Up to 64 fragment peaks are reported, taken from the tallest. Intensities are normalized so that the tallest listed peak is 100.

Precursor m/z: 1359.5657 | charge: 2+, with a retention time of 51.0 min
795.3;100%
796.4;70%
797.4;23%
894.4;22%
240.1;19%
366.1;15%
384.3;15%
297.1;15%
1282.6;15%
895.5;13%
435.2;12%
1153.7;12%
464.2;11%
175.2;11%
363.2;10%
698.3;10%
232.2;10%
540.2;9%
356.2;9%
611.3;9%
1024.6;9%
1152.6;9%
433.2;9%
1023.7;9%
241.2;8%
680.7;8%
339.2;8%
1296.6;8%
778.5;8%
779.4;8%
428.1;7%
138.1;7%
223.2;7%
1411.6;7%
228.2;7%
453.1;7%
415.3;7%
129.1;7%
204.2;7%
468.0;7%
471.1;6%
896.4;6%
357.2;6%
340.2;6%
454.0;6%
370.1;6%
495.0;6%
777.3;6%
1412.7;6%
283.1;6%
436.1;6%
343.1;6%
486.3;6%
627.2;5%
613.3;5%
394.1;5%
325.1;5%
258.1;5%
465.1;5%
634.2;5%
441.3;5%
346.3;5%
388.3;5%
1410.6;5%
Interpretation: EQGSSSSAEASGTEEEEEVPSFTMGR [fairly high]
Modified residues: none
Calculated monoisotopic mass: 2717.1246 Da
Precursor error: -2.9 ppm
Explained intensity: 43%
Taxon: Homo sapiens
Residues whose order the peaks leave open: E1-Q2, G3-E14
Interpreted peaks: 175.2 y1; 232.2 y2; 240.1 b2-H2O; 258.1 b2; 297.1 b3-H2O; 346.3 y3-NH3; 363.2 y3; 384.3 b4-H2O; 464.2 y4; 471.1 b5-H2O; 611.3 y5; 698.3 y6; 777.3 y7-H2O; 778.5 y7-NH3; 795.3 y7; 894.4 y8; 895.5 y8 13C; 1023.7 y9; 1152.6 y10; 1410.6 y12

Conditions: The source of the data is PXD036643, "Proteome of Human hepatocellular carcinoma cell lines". The analysed material came from Homo sapiens. Sample conditions: run type: fraction series; strain: HCCLM3; material: cultured cells; health: hepatocellular carcinoma; medium: DMEM with 10% fetal bovine serum; extract: whole-cell lysate tryptic peptides, high-pH reversed-phase fractionated; fraction: 1. Digest: trypsin. Spectra were recorded on Q Exactive HF using HCD fragmentation. Fragment tolerance: 0.5 m/z.